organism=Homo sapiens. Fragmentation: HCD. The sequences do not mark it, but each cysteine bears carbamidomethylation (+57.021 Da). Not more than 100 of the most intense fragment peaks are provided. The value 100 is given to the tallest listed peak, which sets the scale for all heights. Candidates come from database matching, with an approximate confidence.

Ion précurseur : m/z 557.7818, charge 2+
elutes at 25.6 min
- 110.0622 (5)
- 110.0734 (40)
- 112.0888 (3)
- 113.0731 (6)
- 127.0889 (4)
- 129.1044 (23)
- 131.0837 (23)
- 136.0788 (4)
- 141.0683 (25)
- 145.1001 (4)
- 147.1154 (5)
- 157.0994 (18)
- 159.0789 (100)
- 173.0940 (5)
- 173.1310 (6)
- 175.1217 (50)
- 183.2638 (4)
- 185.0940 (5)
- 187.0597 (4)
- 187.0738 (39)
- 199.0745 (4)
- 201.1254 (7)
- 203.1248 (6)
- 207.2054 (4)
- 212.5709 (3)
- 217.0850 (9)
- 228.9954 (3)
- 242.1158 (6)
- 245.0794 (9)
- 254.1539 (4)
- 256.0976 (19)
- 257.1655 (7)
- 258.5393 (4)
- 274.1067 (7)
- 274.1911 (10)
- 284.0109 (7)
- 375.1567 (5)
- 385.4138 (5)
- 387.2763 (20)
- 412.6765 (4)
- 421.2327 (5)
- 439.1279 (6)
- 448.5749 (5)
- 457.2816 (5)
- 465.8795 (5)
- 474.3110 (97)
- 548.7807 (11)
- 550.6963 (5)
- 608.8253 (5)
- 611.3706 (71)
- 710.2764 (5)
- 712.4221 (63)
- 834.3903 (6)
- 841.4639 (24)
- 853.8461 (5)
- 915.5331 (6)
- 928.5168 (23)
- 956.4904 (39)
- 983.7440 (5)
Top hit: GTDETHSLVR [99%]
Explained intensity: 73% | Bond coverage: 8 of 9 | Protein's organism: Homo sapiens | Measured neutral mass: 1113.549 Da
What each peak is:
mz,ion
110.07,immonium H
112.09,immonium R-NH3
131.08,a(2)
141.07,b(2)-H2O
159.08,b(2)
173.13,int SL-CO
175.12,y(1)
199.07,int TD-H2O
201.13,int SL
217.09,int TD
245.08,int DE
256.10,b(3)-H2O
257.17,y(2)-NH3
274.11,b(3)
274.19,y(2)
387.28,y(3)
421.23,y(7)++
457.28,y(4)-NH3
474.31,y(4)
548.78,prec-H2O++
611.37,y(5)
710.28,b(7)-H2O
712.42,y(6)
841.46,y(7)
956.49,y(8)